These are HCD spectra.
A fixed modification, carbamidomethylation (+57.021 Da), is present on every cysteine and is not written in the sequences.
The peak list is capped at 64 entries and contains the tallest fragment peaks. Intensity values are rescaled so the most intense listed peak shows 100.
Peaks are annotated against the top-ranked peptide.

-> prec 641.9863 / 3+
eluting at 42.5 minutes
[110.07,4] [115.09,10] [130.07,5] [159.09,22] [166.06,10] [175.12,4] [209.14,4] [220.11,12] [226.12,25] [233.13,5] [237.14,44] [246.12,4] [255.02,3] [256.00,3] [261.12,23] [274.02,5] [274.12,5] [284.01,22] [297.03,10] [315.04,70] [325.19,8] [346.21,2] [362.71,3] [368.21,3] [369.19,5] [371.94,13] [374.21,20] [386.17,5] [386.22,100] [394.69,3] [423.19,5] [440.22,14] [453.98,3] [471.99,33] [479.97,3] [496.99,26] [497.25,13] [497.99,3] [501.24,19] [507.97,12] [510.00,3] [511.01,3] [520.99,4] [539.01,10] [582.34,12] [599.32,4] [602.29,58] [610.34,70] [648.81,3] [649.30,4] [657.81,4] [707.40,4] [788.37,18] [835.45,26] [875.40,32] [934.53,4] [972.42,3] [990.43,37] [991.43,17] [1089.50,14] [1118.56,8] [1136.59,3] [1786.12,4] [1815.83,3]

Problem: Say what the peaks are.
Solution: {"175.12": "y1", "386.22": "y3", "501.24": "y4", "602.29": "y5", "788.37": "y6", "394.69": "y6++", "875.40": "y7", "990.43": "y8", "1089.50": "y9", "657.81": "y11++", "237.14": "b2", "497.25": "b4", "610.34": "b5", "707.40": "b6", "835.45": "b7", "934.53": "b8", "1136.59": "b10", "368.21": "y3-H2O", "369.19": "y3-NH3", "386.17": "y6-NH3++", "972.42": "y8-H2O", "648.81": "y11-H2O++", "649.30": "y11-NH3++", "1118.56": "b10-H2O", "209.14": "a2", "582.34": "a5", "226.12": "internal PQ", "233.13": "internal PY-CO", "246.12": "internal SW-CO", "261.12": "internal PY", "274.12": "internal SW", "325.19": "internal PQV", "374.21": "internal PYI", "440.22": "internal PQVD", "599.32": "internal PYIPQ", "110.07": "Imm-H", "159.09": "Imm-W"}

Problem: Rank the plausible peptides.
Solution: {"VHPYIPQVDSWTDPNR": 0.99}

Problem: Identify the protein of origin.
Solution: Homeobox protein Hox-D10 (HOXD10, P28358), residues 71 to 86.